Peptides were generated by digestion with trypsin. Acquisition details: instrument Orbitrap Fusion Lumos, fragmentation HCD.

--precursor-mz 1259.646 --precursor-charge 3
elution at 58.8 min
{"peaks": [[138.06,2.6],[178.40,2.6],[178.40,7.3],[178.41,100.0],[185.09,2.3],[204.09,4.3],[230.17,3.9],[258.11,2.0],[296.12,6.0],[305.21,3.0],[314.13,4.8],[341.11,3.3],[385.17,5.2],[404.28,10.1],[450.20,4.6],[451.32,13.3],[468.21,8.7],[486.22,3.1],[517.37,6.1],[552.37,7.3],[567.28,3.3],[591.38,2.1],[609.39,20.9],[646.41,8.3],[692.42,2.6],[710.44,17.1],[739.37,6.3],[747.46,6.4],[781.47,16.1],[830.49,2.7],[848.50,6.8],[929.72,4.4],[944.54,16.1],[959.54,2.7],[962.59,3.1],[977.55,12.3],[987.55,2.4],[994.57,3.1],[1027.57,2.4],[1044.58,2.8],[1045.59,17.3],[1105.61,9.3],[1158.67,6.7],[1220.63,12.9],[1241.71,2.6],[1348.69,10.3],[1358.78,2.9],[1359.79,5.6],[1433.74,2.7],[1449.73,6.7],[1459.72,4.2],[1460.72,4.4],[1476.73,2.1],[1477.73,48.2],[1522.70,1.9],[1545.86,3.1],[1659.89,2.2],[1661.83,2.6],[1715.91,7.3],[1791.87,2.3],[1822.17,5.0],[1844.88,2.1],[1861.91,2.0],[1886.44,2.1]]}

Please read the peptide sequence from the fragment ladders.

Precursor at m/z 1259.646 and 3+, hence neutral mass 3775.916 Da.

Take water plus a proton (19.018) as the start and read the y series from the C-terminus:
y1 451.32: +432.30 = K(+304.21)
y2 552.37: +101.05 = T
y3 609.39: +57.02 = G
y4 710.44: +101.05 = T
y5 781.47: +71.03 = A
y6 944.54: +163.07 = Y
y7 1045.59: +101.05 = T
y8 1158.67: +113.08 = L/I
y10 1358.78: +200.11 = a gap, perhaps L/I + S, or T + V
y? 1715.91: +357.13 = a gap, left open
How far from the last y ion to MH+? 2061.01 = a gap, left open

b series, N-terminal residue first, counted from a proton (1.007):
b1 404.28: +403.27 = V with the terminal +304.21
b2 517.37: +113.09 = L/I
b3 646.41: +129.04 = E
b4 747.46: +101.05 = T
b5 848.50: +101.04 = T
b6 977.55: +129.05 = E
b7 1105.61: +128.06 = Q
b8 1220.63: +115.02 = D
b9 1348.69: +128.06 = Q
b10 1477.73: +129.04 = E
b12 1661.83: +184.10 = a gap, perhaps P + S
b14 1861.91: +200.08 = a gap, perhaps A + E

Between the cleavages of b 1861.91 and y 1715.91, by the precursor mass: 200.11 = a gap, perhaps L/I + S, or T + V

So far the sequence reads [+304.2071]-VLETTEQDQE<gap 184.10><gap 200.08><gap 200.11><gap 357.13><gap 200.11>LTYATGTK[+304.2071], with masses in place of the unread parts. L is written for L/I.

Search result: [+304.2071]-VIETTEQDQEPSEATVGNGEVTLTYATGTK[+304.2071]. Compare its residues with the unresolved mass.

184.10: PS, 184.085 by calculation
200.08: EA, 200.080 by calculation
200.11: TV, 200.116 by calculation
357.13: GNGE, 357.128 by calculation
200.11: VT, 200.116 by calculation
Total: 3775.914 Da calculated, 3775.916 Da from the precursor.

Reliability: 99%
Fragment annotation: b10 at 1477.73 | y3 at 609.39 | y7 at 1045.59 | y4 at 710.44 | y5 at 781.47 | y6 at 944.54 | y1 at 451.32 | b8 at 1220.63 | b6 at 977.55 | b9 at 1348.69 | b1 at 404.28 | b7 at 1105.61 | b3 at 646.41 | y14 at 1715.91 | y2 at 552.37 | b5 at 848.50 | a10 at 1449.73 | y8 at 1158.67 | b4 at 747.46 | b2 at 517.37 | int. EPS-H2O at 296.12 | int. PSEA at 385.17 | int. EPS at 314.13 | b10-NH3 at 1460.72 | b10-H2O at 1459.72 | int. PSEAT at 486.22 | whole tag at 305.21 | y10 at 1358.78 | b6-H2O at 959.54 | b5-H2O at 830.49 | b12 at 1661.83 | y9-H2O at 1241.71 | y4-H2O at 692.42 | y7-H2O at 1027.57 | int. PS at 185.09 | y3-H2O at 591.38 | b14-NH3 at 1844.88 | b14 at 1861.91 | int. EQ at 258.11